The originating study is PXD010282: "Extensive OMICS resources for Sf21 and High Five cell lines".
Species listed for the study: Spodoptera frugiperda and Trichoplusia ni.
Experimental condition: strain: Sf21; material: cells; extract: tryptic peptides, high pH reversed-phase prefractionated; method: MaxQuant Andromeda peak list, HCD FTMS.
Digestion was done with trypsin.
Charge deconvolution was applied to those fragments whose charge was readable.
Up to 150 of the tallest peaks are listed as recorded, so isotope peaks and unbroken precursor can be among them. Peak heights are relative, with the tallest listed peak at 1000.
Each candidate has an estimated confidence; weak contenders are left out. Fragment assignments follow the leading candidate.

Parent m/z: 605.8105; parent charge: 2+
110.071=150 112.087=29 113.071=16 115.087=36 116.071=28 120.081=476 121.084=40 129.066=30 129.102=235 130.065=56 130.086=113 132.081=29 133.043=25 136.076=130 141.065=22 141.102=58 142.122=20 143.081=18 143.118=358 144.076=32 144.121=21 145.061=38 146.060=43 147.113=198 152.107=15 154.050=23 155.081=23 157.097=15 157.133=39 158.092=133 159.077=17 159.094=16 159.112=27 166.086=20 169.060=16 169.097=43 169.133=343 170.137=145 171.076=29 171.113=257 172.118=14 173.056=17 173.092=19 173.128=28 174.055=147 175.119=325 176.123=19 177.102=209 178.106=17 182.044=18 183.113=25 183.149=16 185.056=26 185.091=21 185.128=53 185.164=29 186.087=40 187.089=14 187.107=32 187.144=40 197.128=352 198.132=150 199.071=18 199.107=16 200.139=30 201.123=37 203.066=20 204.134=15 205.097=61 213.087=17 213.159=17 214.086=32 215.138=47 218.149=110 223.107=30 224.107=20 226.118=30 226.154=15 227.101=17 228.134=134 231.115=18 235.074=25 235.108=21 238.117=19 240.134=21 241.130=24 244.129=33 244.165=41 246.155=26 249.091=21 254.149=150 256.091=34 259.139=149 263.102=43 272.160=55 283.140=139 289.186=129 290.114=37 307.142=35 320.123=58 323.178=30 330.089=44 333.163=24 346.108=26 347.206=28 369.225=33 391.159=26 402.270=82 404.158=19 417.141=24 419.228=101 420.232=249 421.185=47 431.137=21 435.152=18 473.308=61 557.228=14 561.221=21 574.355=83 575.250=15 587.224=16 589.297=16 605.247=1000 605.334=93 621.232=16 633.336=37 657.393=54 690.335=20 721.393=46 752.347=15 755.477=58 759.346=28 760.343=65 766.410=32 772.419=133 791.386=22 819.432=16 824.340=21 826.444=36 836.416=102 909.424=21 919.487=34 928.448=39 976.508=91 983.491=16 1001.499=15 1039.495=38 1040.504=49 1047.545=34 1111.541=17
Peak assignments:
- 147.113: y1
- 218.149: y2
- 289.186: y3
- 402.270: y4
- 473.308: y5
- 574.355: y6
- 721.393: y7
- 836.416: y8
- 983.491: y9
- 1040.504: y10
- 1111.541: y11
- 171.113: b2
- 228.134: b3
- 129.102: y1-H2O
- 130.086: y1-NH3
- 201.123: y2-NH3
- 272.160: y3-NH3
- 657.393: y7-CH4SO
- 772.419: y8-CH4SO
- 919.487: y9-CH4SO
- 976.508: y10-CH4SO
- 1047.545: y11-CH4SO
- 143.118: a2
- 200.139: a3
- 320.123: int GFD
- 391.159: int AGFD
- 435.152: int DM[+15.9949]TA
- 120.081: immonium F
- 121.084: immonium F M+1
- 144.121: a2 M+1
- 172.118: b2 M+1
Assignment: VAGFDM[+15.9949]TALAAK
Chance of being right: 0.99
Theoretical neutral mass: 1209.6064 Da | Precursor error: +0.1 ppm | Matched intensity: 32% | Cleavages seen: 11 of 11 | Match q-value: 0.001 | Source protein: Sterol carrier protein 2 (LOC118271672, A0A9R0ELN5)